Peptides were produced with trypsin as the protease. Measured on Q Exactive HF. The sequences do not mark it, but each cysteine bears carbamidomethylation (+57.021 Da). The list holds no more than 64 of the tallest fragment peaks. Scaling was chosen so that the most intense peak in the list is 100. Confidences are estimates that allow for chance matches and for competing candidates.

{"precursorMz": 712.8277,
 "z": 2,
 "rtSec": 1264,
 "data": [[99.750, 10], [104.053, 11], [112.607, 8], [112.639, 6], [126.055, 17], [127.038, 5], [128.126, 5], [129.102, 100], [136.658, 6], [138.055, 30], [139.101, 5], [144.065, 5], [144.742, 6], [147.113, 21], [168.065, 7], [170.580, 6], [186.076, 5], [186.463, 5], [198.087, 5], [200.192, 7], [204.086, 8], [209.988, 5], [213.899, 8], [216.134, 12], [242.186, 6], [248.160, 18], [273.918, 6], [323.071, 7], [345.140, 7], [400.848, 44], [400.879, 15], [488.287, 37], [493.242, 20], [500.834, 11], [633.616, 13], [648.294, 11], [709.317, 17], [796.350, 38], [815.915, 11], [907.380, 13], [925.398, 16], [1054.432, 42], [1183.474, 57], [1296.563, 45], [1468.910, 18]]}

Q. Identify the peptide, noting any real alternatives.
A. KLEEESSENMTK (confidence 99%)

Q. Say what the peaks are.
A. imm. M (104.053), y1-18 (129.102), y1 (147.113), b2 (242.186), y2 (248.160), y4 (493.242), y6 (709.317), y7 (796.350), y8-18 (907.380), y8 (925.398), y9 (1054.432), y10 (1183.474), y11 (1296.563)

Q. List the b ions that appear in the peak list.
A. b2.

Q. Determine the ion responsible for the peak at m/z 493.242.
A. At m/z 493.242: y4, corresponding to the last 4 residues (NMTK), charge 1+.

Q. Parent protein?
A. Paramyosin (A0A3Q0KEE5), residues 621 to 632.